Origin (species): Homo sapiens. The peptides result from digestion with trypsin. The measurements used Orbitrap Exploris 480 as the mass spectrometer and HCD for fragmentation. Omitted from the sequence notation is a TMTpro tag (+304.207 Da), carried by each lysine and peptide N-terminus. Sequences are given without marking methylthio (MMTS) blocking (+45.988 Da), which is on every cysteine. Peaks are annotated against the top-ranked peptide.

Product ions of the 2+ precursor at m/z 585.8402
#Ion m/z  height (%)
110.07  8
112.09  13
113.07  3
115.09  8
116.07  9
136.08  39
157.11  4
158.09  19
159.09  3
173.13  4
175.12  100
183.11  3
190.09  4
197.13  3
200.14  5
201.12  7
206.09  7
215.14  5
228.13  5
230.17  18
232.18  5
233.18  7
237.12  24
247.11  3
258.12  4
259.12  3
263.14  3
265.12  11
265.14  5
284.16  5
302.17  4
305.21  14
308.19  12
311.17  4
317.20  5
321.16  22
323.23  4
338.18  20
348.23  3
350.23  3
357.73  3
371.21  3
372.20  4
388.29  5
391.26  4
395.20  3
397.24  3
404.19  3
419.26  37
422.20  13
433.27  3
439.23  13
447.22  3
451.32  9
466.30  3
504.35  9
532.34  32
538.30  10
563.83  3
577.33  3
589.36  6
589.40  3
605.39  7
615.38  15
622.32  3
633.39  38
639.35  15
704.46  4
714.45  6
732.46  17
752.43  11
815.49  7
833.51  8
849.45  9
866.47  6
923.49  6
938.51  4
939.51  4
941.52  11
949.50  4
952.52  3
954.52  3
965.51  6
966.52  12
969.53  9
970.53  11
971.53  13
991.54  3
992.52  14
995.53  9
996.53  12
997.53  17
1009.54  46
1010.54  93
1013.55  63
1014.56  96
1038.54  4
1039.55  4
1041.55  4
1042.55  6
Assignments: 175.12 (y1), 338.18 (y2), 439.23 (y3), 538.30 (y4), 639.35 (y5), 752.43 (y6), 419.26 (b1), 532.34 (b2), 633.39 (b3), 732.46 (b4), 833.51 (b5), 157.11 (y1-H2O), 158.09 (y1-NH3), 321.16 (y2-NH3), 422.20 (y3-NH3), 622.32 (y5-NH3), 311.17 (y5-H2O(2+)), 615.38 (b3-H2O), 714.45 (b4-H2O), 815.49 (b5-H2O), 391.26 (a1), 504.35 (a2), 605.39 (a3), 704.46 (a4), 577.33 (prec-NH3(2+)), 284.16 (int. TVT-H2O), 302.17 (int. TVT), 112.09 (imm(R-NH3)), 136.08 (imm(Y)), 305.21 (intact tag)
First choice: NITVTYR
Chance of being right: 99%
Modified residues: only the fixed ones | Molecular formula: C46[13C]7H88N12[15N]2O15 | Theoretical neutral mass: 1169.6729 Da | Error: -6.0 ppm | Cleavages seen: 6 of 6 | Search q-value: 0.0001 | Observed mass: 1169.666 Da